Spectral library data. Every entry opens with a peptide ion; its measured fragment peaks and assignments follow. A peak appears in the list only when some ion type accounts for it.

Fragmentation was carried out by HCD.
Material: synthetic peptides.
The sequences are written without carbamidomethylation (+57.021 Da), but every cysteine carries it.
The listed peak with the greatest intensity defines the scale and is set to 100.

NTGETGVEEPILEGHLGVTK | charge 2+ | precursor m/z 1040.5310
129.102	23	y1-H2O
159.076	22	internal TG
187.071	17	internal GE
188.103	36	a2
198.087	18	b2-H2O
216.098	100	b2
248.161	29	y2
255.108	17	b3-H2O
258.145	16	internal TGV
259.091	15	internal EE
270.108	18	internal TGE-H2O
273.119	27	b3
288.119	35	internal TGE
384.150	23	b4-H2O
385.136	17	b4-NH3
402.161	18	b4
404.250	44	y4
437.215	16	internal LEGH
517.335	45	y5
542.218	19	b6-H2O
543.210	17	b6-NH3
642.278	17	b7-NH3
647.352	38	internal PILEGH
654.393	35	y6
711.413	66	y7
840.459	25	y8
953.553	35	y9
1146.656	15	y11-NH3
1163.682	94	y11
1421.770	29	y13
How sure: 0.99